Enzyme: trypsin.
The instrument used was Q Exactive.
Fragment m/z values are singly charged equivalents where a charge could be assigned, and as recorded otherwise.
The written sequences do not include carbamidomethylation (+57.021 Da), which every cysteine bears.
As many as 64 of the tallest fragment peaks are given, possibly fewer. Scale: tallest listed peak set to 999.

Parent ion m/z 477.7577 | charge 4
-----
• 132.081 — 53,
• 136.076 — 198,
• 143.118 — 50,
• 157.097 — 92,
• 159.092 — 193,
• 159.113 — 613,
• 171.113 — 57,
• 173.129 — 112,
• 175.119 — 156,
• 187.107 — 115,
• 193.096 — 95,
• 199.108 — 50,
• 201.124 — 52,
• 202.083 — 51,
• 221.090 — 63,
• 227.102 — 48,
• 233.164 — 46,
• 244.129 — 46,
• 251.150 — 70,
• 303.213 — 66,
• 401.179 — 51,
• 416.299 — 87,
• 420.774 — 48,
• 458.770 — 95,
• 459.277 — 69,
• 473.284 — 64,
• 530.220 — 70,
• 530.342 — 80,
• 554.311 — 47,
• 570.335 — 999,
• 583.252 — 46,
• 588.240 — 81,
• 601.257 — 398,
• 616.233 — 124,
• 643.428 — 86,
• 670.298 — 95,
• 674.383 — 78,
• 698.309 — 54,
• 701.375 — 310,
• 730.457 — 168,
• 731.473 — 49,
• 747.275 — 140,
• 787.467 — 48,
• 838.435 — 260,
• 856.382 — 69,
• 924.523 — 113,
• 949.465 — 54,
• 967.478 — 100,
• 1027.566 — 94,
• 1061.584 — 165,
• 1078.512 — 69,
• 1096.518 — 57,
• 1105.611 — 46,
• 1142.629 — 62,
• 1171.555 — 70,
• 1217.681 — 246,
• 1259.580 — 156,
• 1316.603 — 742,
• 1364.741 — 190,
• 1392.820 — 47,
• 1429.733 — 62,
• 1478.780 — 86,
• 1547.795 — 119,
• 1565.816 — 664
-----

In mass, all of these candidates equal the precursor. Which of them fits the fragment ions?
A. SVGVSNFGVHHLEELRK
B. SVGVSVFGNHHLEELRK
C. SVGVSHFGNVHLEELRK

It's A: SVGVSNFGVHHLEELRK.

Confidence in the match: 99%
Peak labels: a2 at 159.113 | b2 at 187.107 | b3 at 244.129 | y2 at 303.213 | y3 at 416.299 | y5 at 674.383 | y6 at 787.467 | y7 at 924.523 | y8 at 1061.584 | y10 at 1217.681 | y11 at 1364.741 | y12 at 1478.780 | y13-H2O at 1547.795 | y13 at 1565.816